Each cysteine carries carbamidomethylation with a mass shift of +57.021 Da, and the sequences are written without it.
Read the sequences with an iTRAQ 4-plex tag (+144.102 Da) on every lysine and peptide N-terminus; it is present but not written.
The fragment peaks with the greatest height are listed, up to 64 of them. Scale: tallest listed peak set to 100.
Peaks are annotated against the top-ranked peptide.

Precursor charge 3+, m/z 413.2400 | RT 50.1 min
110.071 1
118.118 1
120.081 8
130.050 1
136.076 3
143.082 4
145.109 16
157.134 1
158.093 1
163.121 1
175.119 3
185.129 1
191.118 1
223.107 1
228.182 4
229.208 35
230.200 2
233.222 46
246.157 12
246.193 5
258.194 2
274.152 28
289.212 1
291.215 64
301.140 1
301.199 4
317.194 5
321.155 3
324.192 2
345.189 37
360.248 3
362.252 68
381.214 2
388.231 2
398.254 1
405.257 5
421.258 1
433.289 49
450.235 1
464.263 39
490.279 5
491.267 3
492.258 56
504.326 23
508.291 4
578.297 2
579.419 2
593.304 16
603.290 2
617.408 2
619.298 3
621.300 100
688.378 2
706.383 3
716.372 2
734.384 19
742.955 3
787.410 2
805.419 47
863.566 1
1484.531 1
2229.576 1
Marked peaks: {"y1 +K": 291.215, "y2 +A": 362.252, "y3 +A": 433.289, "y4 +A": 504.326, "y5 +L": 617.408, "b1 +E": 274.152, "b2 +A": 345.189, "b3 +F": 492.258, "b4 +E": 621.300, "b5 +L": 734.384, "b6 +A": 805.419, "b4-H2O": 603.290, "b5-H2O": 716.372, "b6-H2O": 787.410, "a1": 246.157, "a2": 317.194, "a3": 464.263, "a4": 593.304, "internal AA": 143.082, "internal LA-CO": 157.134, "internal LA": 185.129, "imm. F": 120.081, "cleaved tag": 145.109}
Sequence: EAFELAAAK
P(correct): 0.99
Explained intensity: 78%; Cleavages seen: 8 of 8; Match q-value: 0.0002; Protein's organism: Neisseria gonorrhoeae

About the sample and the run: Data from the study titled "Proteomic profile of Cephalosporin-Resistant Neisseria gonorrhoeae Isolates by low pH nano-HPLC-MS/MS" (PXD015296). Material from Neisseria gonorrhoeae was analysed. The sample: material: cells; medium: GC agar; time: 20 h growth; extract: whole-cell lysate, tryptic peptides; itraq channels: reference strain ATCC 49226 (114) and three cephalosporin-resistant clinical isolates (115, 116, 117). The digesting enzyme was trypsin. Acquisition instrument: Q Exactive.